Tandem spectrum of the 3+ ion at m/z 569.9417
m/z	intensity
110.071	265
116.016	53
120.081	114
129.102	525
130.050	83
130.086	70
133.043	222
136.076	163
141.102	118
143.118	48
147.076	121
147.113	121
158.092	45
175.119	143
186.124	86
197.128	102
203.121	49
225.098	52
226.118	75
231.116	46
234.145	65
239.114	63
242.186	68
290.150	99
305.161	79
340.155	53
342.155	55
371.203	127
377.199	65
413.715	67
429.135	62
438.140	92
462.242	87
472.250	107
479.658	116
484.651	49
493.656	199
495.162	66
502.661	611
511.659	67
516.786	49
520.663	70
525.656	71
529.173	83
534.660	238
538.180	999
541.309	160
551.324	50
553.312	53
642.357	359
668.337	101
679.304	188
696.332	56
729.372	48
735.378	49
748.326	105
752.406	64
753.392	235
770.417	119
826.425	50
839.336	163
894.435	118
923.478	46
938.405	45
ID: [Carbamidomethyl]-KYNTDC[Carbamidomethyl]VQGLTHSK
Match probability: 0.35
Close rivals: K[Carbamidomethyl]YNTDC[Carbamidomethyl]VQGLTHSK (confidence 0.25); KYNTD[Carbamidomethyl]C[Carbamidomethyl]VQGLTHSK (confidence 0.15)
The peaks do not settle the modification site.
Matched peaks for the leading candidate: [(147.113, "y1"), (234.145, "y2"), (371.203, "y3"), (472.250, "y4"), (642.357, "y6"), (770.417, "y7"), (186.124, "b1"), (679.304, "b5"), (340.155, "b5++"), (839.336, "b6"), (938.405, "b7"), (129.102, "y1-H2O"), (130.086, "y1-NH3"), (752.406, "y7-H2O"), (753.392, "y7-NH3"), (377.199, "y7-NH3++"), (110.071, "imm(H)"), (133.043, "imm(C(cam))"), (136.076, "imm(Y)")]

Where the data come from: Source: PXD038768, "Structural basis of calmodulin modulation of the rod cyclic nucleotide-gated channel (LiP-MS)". Species: Bos taurus. Conditions of this sample: material: rod outer segment membranes. The proteins had been digested by trypsin. Fragmentation was carried out by HCD, with Orbitrap Exploris 480 as the instrument.